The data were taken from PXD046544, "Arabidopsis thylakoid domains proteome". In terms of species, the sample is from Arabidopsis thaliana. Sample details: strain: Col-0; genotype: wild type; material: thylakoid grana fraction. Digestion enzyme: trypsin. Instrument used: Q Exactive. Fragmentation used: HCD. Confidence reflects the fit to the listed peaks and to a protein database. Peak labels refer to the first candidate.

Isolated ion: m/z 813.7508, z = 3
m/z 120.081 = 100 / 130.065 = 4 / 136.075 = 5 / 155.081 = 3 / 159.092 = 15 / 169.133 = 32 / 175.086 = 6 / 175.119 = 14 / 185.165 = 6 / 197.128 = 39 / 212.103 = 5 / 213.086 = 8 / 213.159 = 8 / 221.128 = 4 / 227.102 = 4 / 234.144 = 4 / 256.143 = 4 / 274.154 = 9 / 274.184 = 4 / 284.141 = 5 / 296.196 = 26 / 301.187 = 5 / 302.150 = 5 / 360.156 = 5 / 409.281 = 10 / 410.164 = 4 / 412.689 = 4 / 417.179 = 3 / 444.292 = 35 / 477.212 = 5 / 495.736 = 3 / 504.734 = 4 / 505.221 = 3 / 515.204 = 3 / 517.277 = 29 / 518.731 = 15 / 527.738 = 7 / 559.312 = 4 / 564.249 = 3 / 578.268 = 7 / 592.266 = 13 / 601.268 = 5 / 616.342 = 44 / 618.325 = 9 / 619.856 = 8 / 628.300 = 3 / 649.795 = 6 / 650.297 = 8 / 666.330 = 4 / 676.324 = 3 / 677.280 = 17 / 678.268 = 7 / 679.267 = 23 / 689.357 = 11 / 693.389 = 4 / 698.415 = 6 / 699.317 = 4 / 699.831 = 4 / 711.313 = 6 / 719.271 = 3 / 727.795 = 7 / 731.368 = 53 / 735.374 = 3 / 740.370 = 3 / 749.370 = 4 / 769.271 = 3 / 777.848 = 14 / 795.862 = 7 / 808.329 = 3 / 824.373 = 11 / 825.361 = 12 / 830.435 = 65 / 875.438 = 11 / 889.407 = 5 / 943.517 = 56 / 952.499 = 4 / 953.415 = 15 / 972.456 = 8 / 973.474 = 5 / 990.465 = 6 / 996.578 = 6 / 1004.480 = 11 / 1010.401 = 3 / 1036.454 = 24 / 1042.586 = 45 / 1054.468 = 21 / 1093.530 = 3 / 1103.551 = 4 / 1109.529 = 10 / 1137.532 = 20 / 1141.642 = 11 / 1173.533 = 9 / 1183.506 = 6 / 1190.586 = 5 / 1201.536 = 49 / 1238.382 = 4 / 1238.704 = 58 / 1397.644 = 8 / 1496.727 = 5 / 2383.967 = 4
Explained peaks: 120.081 -> immonium F, 169.133 -> PV-CO internal, 175.119 -> y1, 185.165 -> VL-CO internal, 197.128 -> PV internal, 213.159 -> VL internal, 227.102 -> PT(fo) internal, 274.184 -> y2, 296.196 -> PVV internal, 409.281 -> PVVL internal, 412.689 -> b6²⁺, 444.292 -> y4, 477.212 -> b7²⁺, 518.731 -> b8-H2O²⁺, 527.738 -> b8²⁺, 559.312 -> y5, 592.266 -> b9-H2O²⁺, 601.268 -> b9²⁺, 616.342 -> y6, 619.856 -> y12²⁺, 649.795 -> b10²⁺, 650.297 -> b10²⁺ M+1, 693.389 -> y13²⁺, 731.368 -> y7, 824.373 -> b6, 830.435 -> y8, 943.517 -> y9, 953.415 -> b7, 990.465 -> b8-CH4SO, 1036.454 -> b8-H2O, 1042.586 -> y10, 1054.468 -> b8, 1137.532 -> b9-CH4SO, 1141.642 -> y11, 1173.533 -> a9, 1183.506 -> b9-H2O, 1201.536 -> b9, 1238.704 -> y12, 1397.644 -> b11, 1496.727 -> b12
Best match: RM(ox)PT(fo)FFETFPVVLVDGDGIVR (0.60) or (fo)-RM(ox)PTFFETFPVVLVDGDGIVR (0.05)